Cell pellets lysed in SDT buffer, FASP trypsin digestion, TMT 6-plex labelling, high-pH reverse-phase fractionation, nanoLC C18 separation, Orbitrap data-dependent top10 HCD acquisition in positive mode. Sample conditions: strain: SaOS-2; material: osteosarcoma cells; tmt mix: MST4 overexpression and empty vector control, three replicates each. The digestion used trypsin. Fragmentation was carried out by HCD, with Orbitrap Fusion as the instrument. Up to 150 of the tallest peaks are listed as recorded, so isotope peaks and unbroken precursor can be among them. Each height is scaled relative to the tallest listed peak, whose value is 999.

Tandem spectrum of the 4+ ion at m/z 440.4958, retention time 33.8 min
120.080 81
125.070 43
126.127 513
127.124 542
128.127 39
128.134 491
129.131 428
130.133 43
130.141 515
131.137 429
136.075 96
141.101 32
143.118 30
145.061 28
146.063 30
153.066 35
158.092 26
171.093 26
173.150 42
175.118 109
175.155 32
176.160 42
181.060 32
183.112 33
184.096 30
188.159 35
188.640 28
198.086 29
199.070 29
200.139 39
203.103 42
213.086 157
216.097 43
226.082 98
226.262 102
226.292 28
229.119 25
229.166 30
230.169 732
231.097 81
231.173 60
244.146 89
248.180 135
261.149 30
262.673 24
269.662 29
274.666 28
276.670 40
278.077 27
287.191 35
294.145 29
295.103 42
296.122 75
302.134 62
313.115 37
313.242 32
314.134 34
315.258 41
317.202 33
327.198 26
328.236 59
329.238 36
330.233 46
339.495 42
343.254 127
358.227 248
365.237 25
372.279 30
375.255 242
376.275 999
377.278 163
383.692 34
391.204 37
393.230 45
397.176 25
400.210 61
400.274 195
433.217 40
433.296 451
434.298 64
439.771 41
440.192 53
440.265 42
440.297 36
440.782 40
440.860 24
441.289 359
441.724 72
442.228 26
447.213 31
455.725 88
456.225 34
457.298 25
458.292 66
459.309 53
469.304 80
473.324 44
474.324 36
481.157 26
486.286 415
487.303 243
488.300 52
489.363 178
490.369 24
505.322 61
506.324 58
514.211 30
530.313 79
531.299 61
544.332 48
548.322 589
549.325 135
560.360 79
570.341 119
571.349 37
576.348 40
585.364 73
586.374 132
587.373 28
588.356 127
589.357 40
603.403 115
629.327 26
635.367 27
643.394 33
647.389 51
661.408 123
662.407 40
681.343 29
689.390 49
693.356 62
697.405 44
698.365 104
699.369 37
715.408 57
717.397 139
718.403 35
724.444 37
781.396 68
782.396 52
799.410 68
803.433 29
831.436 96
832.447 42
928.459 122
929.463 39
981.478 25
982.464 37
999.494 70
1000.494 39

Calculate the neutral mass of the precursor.
Result 1757.954 Da; calc: (m/z − 1.00728) × 4.

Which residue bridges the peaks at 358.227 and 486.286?
Observed 128.059, residue mass 128.059, matched to glutamine (Q).

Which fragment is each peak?
126.127 → reporter ion
127.124 → reporter ion
128.127 → reporter ion
128.134 → reporter ion
129.131 → reporter ion
130.133 → reporter ion
130.141 → reporter ion
131.137 → reporter ion
188.640 → y1²⁺
230.169 → whole tag
231.173 → whole tag iso1
274.666 → y3²⁺
296.122 → int. PDT-H2O
302.134 → int. TEA
314.134 → int. PDT
330.233 → a1
358.227 → b1
376.275 → y1
377.278 → y1 iso1
433.296 → y2
434.298 → y2 iso1
458.292 → a2
486.286 → b2
514.211 → int. PDTEA
530.313 → y3-H2O
531.299 → y8²⁺
548.322 → y3
549.325 → y3 iso1
643.394 → y4-H2O
661.408 → y4
662.407 → y4 iso1
681.343 → b4-NH3
698.365 → b4
699.369 → b4 iso1
781.396 → b5-H2O
782.396 → b5-H2O iso1
799.410 → b5
928.459 → b6
929.463 → b6 iso1
981.478 → b7-H2O
982.464 → b7-NH3
999.494 → b7
1000.494 → b7 iso1

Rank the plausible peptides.
[TMT6plex]-QQPDTEAVLN[Deamidated]GK[TMT6plex]
Chance of being right: 99%
Runners-up: none in contention

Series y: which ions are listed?
y1, y2, y3, y4 and y8.

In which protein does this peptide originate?
Methylosome subunit pICln (CLNS1A, P54105), residues 19 to 30.

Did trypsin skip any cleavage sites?
No, none.